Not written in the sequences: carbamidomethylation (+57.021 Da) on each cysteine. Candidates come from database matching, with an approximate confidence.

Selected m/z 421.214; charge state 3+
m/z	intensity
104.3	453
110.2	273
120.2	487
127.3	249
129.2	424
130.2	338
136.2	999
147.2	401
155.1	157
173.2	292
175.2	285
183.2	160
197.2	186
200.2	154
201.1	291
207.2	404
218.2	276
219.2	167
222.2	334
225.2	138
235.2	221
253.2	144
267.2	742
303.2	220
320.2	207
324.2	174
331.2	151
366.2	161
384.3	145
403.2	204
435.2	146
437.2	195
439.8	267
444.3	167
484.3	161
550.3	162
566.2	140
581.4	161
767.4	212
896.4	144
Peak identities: y1+ = 147.2, y2+ = 218.2, y3+ = 331.2, y4+ = 444.3, y5+ = 581.4, y7+ = 767.4, y7++ = 384.3, y8+ = 896.4, y9++ = 484.3, b3+ = 366.2, b5+ = 566.2, y1-H2O+ = 129.2, y2-H2O+ = 200.2, y2-NH3+ = 201.1, y8-H2O++ = 439.8, a2+ = 267.2, imm. M = 104.3, imm. H = 110.2, imm. Y = 136.2
Top candidate: MYAEADHLLAK
P(correct): 0.99
Competing matches: none found
PTMs: none
Formula: C56H88N14O17S
Residues the ladder does not order: M1-Y2

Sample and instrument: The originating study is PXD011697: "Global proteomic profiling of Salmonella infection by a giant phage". Source organism: Salmonella phage SPN3US. Sample conditions: material: cells; medium: M9CA medium with glucose. For digestion, trypsin was used. Instrument: Orbitrap Fusion Lumos. Fragment masses are of low resolution, good to about 0.5 m/z.